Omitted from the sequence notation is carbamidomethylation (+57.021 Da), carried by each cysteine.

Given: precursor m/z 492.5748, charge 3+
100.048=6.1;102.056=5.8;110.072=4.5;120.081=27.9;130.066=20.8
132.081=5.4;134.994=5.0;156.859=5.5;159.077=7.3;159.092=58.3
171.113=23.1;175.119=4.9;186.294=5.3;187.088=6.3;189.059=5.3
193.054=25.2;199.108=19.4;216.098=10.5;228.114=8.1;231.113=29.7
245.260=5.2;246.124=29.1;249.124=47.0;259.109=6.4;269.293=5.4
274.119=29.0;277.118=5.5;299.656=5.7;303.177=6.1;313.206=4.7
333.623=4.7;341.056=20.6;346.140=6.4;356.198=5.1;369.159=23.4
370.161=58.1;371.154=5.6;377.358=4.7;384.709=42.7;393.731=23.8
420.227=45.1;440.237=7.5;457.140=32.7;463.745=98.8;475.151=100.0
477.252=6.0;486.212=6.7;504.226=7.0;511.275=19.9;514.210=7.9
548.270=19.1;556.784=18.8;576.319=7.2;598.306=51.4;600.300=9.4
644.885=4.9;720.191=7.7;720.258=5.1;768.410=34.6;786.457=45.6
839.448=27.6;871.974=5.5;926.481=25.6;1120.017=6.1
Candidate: EFSWSAGLSAHQR
Estimated probability: 99%
Mods: none | Error: +4.9 ppm | Species: Homo sapiens
Fragment matches:
100.048=6.1 "none";102.056=5.8 "a1";110.072=4.5 "imm(H)";120.081=27.9 "imm(F)";130.066=20.8 "none"
132.081=5.4 "none";134.994=5.0 "none";156.859=5.5 "none";159.077=7.3 "SA internal";159.092=58.3 "imm(W)"
171.113=23.1 "GL internal";175.119=4.9 "y1";186.294=5.3 "none";187.088=6.3 "none";189.059=5.3 "none"
193.054=25.2 "none";199.108=19.4 "none";216.098=10.5 "SAG internal";228.114=8.1 "none";231.113=29.7 "none"
245.260=5.2 "none";246.124=29.1 "SW-CO internal";249.124=47.0 "a2";259.109=6.4 "b2-H2O";269.293=5.4 "none"
274.119=29.0 "SW internal";277.118=5.5 "b2";299.656=5.7 "y5^2";303.177=6.1 "y2";313.206=4.7 "none"
333.623=4.7 "none";341.056=20.6 "none";346.140=6.4 "b3-H2O";356.198=5.1 "y6^2";369.159=23.4 "none"
370.161=58.1 "none";371.154=5.6 "none";377.358=4.7 "none";384.709=42.7 "y7^2";393.731=23.8 "none"
420.227=45.1 "y8^2";440.237=7.5 "y3";457.140=32.7 "none";463.745=98.8 "y9^2";475.151=100.0 "none"
477.252=6.0 "none";486.212=6.7 "none";504.226=7.0 "none";511.275=19.9 "y4";514.210=7.9 "none"
548.270=19.1 "y10-NH3^2";556.784=18.8 "y10^2";576.319=7.2 "none";598.306=51.4 "y5";600.300=9.4 "y11^2"
644.885=4.9 "none";720.191=7.7 "none";720.258=5.1 "none";768.410=34.6 "y7";786.457=45.6 "none"
839.448=27.6 "y8";871.974=5.5 "none";926.481=25.6 "y9";1120.017=6.1 "none"

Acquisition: The sample is from Homo sapiens. Experimental condition: strain: U2OS; material: cells; method: Q Exactive HF; fraction: F5. Protease used: trypsin. The peptide ions were fragmented by HCD.